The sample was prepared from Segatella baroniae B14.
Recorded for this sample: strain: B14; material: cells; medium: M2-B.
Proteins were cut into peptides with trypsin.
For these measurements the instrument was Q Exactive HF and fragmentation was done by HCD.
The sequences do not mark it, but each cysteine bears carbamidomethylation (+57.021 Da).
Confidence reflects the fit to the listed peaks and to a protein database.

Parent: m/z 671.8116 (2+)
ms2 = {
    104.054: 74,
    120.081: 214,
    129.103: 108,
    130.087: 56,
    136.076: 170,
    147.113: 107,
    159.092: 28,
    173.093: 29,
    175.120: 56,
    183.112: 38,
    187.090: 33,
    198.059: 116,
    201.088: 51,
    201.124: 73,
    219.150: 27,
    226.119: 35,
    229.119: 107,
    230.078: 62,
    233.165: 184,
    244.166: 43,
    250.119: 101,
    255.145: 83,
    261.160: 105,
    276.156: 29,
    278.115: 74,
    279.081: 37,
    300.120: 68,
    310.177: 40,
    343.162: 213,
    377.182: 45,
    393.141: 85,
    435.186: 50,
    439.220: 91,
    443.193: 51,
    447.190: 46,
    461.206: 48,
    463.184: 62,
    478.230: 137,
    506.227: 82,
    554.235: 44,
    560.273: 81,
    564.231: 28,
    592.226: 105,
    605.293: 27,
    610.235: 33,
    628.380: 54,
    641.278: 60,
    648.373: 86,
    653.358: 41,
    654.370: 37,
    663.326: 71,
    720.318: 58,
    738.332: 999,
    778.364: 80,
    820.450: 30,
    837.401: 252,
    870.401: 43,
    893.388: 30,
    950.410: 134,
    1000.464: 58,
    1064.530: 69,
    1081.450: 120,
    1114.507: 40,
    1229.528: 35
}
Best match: LDNYVPSDYEK
Posterior probability: 0.99
Mods: none; Formula: C60H87N13O22; Precursor mass error: -0.2 ppm; Intensity explained: 58%; Bonds covered: 9 of 10; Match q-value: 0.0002; From protein: Uncharacterized protein (PBR_0699, D8DYF9); Location: 82-92; Order taken from the database: S7-D8
Peaks accounted for: 129.103: y1-H2O, 130.087: y1-NH3, 136.076: imm(Y), 147.113: y1, 201.124: a2, 229.119: b2, 230.078: int. DN, 250.119: int. NY-CO, 276.156: y2, 278.115: int. NY, 300.120: int. PSD, 343.162: b3, 377.182: int. NYV, 393.141: int. DNY, 439.220: y3, 463.184: int. PSDY, 478.230: a4, 506.227: b4, 592.226: int. PSDYE, 605.293: b5, 641.278: y5, 720.318: y6-H2O, 738.332: y6, 837.401: y7, 1000.464: y8, 1114.507: y9, 1229.528: y10